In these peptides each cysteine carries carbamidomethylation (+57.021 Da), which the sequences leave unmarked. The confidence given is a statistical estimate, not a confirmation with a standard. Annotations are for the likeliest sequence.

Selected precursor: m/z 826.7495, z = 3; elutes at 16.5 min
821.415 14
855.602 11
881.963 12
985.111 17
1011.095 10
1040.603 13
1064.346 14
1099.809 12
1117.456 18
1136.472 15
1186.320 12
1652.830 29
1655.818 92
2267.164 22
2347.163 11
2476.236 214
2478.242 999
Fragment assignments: {"y20": 2347.163, "p": 2478.242}
Putative IDs:
* MNLDDKSLFLDAMEDVQPLKR: weak

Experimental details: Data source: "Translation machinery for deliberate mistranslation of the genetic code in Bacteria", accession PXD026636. Species: Escherichia coli. The study examines whether an unusual prolyl-tRNA synthetase isoform (ProRSx) and its tRNA (tRNAProA), found mainly in plant-pathogenic Streptomyces, let cells read GCU alanine codons as proline. A GFP-mCherry reporter protein was purified from Escherichia coli and analysed by mass spectrometry to detect Ala→Pro substitutions. The protease here was trypsin. The experiment used timsTOF Pro as its mass spectrometer.